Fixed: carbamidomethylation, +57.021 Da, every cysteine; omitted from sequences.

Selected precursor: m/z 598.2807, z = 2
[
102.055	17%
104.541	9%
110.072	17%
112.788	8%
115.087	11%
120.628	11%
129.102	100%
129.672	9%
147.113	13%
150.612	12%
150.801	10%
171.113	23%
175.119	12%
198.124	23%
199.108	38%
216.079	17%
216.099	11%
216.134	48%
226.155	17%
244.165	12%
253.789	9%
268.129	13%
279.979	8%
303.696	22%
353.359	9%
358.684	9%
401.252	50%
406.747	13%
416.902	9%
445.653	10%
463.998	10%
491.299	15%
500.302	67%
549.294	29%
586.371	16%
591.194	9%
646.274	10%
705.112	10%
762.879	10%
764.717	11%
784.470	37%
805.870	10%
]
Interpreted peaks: 147.11 (y1), 199.11 (b2), 129.10 (y1-H2O), 216.13 (y2-H3PO4), 268.13 (b3-H3PO4), 784.47 (b7-H3PO4), 171.11 (a2), 549.29 (precursor-H3PO4++)
Matches:
1. TPS[+79.9663]FLKKS[+79.9663]K, probability 80%
2. T[+79.9663]PSFLKKS[+79.9663]K, probability 20%
Observed mass: 1194.547 Da

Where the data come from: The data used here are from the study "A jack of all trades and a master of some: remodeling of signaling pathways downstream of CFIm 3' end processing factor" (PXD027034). The sample was taken from Homo sapiens. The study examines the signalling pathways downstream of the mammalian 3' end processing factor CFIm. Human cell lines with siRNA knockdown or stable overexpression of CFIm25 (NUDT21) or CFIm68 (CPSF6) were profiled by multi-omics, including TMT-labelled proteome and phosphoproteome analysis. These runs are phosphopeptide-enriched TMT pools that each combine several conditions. Sample conditions: material: cultured cells (cell line). Run on Q Exactive HF.